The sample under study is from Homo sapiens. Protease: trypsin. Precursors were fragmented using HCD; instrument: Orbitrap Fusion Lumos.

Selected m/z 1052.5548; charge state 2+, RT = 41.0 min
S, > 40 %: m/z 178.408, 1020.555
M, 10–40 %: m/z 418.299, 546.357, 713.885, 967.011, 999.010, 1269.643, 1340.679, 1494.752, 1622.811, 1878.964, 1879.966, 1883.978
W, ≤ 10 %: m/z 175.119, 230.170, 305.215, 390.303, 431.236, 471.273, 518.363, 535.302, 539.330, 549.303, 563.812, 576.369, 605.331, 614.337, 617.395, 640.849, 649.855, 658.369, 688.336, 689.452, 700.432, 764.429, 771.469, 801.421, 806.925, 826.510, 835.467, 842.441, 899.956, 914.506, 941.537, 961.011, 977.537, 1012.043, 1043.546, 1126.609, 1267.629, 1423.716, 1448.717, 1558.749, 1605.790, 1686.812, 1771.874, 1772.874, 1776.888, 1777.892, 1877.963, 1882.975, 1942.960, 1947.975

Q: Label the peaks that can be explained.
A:
mz,ion
175.119,y1
305.215,whole tag
390.303,a1
418.299,b1
431.236,y3
518.363,a2
546.357,b2
617.395,b3
688.336,y5
700.432,b4-CH4SO
764.429,b4
771.469,b5-CH4SO
801.421,y6
835.467,b5
914.506,y7
1020.555,precursor-CH4SO++
1043.546,y8
1126.609,b8-CH4SO
1269.643,y10
1340.679,y11
1423.716,y12-CH4SO
1494.752,y13-CH4SO
1558.749,y13
1622.811,y14-CH4SO
1686.812,y14

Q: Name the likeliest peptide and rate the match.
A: (tmtpro)-LQAM(ox)APEEILQEQQR
Estimated confidence: 99%

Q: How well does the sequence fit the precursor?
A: With a calculated m/z of 1052.5550, the error comes to -0.2 ppm.

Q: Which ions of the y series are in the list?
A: y1, y3, y5, y6, y7, y8, y10, y11, y13 and y14.

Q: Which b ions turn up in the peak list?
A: b1, b2, b3, b4 and b5.

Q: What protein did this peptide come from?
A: RNA polymerase II-associated protein 1 (RPAP1, Q9BWH6), residues 235 to 249.